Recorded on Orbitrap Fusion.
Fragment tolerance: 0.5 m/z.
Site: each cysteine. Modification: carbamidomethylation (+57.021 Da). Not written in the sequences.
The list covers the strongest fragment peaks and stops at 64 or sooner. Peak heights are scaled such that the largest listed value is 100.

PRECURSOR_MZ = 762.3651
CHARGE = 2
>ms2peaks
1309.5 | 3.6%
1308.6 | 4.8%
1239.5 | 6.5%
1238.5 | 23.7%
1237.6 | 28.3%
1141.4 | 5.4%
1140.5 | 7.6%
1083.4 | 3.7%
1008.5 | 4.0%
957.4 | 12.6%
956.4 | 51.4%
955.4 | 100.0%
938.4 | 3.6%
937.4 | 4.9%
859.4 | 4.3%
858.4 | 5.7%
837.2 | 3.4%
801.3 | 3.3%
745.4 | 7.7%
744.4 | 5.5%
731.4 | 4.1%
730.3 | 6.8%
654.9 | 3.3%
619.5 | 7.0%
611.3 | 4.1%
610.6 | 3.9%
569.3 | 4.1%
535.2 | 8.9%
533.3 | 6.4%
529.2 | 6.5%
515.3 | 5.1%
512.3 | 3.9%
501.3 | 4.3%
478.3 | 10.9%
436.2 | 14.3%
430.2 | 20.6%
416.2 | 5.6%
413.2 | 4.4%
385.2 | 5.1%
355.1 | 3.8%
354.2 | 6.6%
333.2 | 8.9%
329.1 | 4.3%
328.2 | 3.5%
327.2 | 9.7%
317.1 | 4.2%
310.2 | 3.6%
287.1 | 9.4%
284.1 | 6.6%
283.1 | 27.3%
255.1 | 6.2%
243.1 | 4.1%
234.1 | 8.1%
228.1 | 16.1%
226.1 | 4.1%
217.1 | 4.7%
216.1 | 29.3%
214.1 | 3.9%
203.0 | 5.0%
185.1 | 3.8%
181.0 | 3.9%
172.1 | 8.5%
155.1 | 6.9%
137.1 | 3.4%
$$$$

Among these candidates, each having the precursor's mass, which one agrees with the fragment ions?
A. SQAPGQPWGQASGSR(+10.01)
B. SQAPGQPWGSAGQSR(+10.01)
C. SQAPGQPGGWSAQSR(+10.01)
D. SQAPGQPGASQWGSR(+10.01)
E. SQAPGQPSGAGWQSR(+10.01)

D

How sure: 0.99
Matched peaks: 185.1 y1 +R(+10.01); 329.1 y3 +GS; 515.3 y4 +W; 730.3 y6 +SQ; 801.3 y7 +A; 858.4 y8 +G; 955.4 y9 +P; 478.3 y9++; 1083.4 y10 +Q; 1140.5 y11 +G; 1237.6 y12 +P; 619.5 y12++; 1308.6 y13 +A; 654.9 y13++; 216.1 b2 +SQ; 287.1 b3 +A; 569.3 b6 +PGQ; 255.1 y2-NH3; 937.4 y9-H2O; 413.2 a5; 731.4 y6 13C; 956.4 y9 13C; 1141.4 y11 13C; 1238.5 y12 13C; 1309.5 y13 13C